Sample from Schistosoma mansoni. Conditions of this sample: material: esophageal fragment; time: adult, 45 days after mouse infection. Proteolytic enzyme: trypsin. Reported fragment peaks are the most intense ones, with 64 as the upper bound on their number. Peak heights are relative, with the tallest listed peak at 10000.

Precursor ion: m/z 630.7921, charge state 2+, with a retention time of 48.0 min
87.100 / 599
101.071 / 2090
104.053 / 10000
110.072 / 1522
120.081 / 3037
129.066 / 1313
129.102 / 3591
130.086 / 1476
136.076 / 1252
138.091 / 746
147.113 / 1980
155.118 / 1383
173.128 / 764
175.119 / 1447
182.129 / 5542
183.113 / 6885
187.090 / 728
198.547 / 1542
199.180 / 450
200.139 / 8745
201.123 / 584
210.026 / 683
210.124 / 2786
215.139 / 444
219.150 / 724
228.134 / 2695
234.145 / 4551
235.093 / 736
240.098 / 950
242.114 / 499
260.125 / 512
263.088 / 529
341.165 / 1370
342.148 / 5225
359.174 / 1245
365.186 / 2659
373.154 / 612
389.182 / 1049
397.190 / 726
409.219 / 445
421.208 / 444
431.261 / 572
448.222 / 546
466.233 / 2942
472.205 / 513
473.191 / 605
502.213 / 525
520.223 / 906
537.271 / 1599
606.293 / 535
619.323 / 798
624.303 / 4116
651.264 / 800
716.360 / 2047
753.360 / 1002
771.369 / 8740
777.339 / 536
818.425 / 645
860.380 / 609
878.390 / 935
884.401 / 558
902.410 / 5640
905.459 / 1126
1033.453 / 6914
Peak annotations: 147.11 y1 +K, 234.15 y2 +S, 365.19 y3 +M, 466.23 y4 +T, 537.27 y5 +A, 624.30 y6 +S, 771.37 y7 +F, 902.41 y8 +M, 1033.45 y9 +M, 228.13 b2 +QV, 359.17 b3 +M, 129.10 y1-H2O, 130.09 y1-NH3, 448.22 y4-H2O, 606.29 y6-H2O, 753.36 y7-H2O, 884.40 y8-H2O, 210.12 b2-H2O, 341.17 b3-H2O, 342.15 b3-NH3, 472.21 b4-H2O, 473.19 b4-NH3, 777.34 b7-H2O, 878.39 b8-H2O, 101.07 a1, 200.14 a2, 235.09 int(MM-CO), 242.11 int(SAT-H2O), 260.13 int(SAT), 263.09 int(MM), 104.05 imm. M, 120.08 imm. F
Peptide: QVMMFSATMSK (confidence 99%)
Molecular formula: C53H89N13O16S3 | Calculated monoisotopic mass: 1259.5712 Da | Bonds covered: 9 of 10 | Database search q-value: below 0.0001 | Measured neutral mass: 1259.570 Da